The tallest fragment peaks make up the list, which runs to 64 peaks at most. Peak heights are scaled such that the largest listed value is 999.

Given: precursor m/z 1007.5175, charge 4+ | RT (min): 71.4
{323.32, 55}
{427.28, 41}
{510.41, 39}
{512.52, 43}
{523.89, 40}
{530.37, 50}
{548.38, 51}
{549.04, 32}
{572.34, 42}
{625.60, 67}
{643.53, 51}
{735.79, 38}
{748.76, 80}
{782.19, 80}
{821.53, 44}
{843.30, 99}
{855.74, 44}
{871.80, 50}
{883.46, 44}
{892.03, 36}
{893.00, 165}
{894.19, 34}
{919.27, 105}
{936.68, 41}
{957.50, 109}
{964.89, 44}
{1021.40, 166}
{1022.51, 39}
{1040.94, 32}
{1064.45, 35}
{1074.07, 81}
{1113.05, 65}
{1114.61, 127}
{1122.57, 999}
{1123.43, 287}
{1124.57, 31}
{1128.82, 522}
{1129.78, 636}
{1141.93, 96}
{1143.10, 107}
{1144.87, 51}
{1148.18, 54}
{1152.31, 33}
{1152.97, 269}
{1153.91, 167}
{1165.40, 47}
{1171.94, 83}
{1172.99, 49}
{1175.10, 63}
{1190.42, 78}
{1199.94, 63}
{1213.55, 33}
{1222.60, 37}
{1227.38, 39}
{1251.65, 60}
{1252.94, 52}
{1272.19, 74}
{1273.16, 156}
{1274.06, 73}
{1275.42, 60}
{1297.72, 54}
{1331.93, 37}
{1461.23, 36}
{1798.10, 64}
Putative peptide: LTDELAPPKPPLPEGEVPPPRPPPPEEKDEEFPEQ(+0.98)K
ID confidence: low
Other possibilities: LTDELAPPKPPLPEGEVPPPR(+0.98)PPPPEEKDEEFPEQK [very low]
Positional isomers that this scan does not fully resolve.
Precursor neutral mass: 4026.041 Da
Peak labels (top candidate):
{323.32, 55} "?"
{427.28, 41} "?"
{510.41, 39} "?"
{512.52, 43} "?"
{523.89, 40} "?"
{530.37, 50} "?"
{548.38, 51} "?"
{549.04, 32} "?"
{572.34, 42} "b5+"
{625.60, 67} "?"
{643.53, 51} "b6+"
{735.79, 38} "?"
{748.76, 80} "y19+++"
{782.19, 80} "y20+++"
{821.53, 44} "?"
{843.30, 99} "b16++"
{855.74, 44} "?"
{871.80, 50} "?"
{883.46, 44} "?"
{892.03, 36} "?"
{893.00, 165} "?"
{894.19, 34} "?"
{919.27, 105} "y24+++"
{936.68, 41} "?"
{957.50, 109} "?"
{964.89, 44} "?"
{1021.40, 166} "?"
{1022.51, 39} "?"
{1040.94, 32} "?"
{1064.45, 35} "?"
{1074.07, 81} "y18++"
{1113.05, 65} "?"
{1114.61, 127} "?"
{1122.57, 999} "y19++"
{1123.43, 287} "?"
{1124.57, 31} "?"
{1128.82, 522} "y30+++"
{1129.78, 636} "?"
{1141.93, 96} "?"
{1143.10, 107} "?"
{1144.87, 51} "?"
{1148.18, 54} "?"
{1152.31, 33} "?"
{1152.97, 269} "y31+++"
{1153.91, 167} "?"
{1165.40, 47} "?"
{1171.94, 83} "y20++"
{1172.99, 49} "?"
{1175.10, 63} "?"
{1190.42, 78} "y32+++"
{1199.94, 63} "?"
{1213.55, 33} "?"
{1222.60, 37} "?"
{1227.38, 39} "?"
{1251.65, 60} "?"
{1252.94, 52} "?"
{1272.19, 74} "?"
{1273.16, 156} "?"
{1274.06, 73} "?"
{1275.42, 60} "?"
{1297.72, 54} "?"
{1331.93, 37} "?"
{1461.23, 36} "?"
{1798.10, 64} "?"

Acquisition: organism=Homo sapiens. Sample details: strain: HUVEC; material: cells. Enzyme used for proteolysis: trypsin. MS2 spectra: CID, acquired on LTQ Orbitrap Elite. The fragment scans are low resolution (about ±0.5 m/z).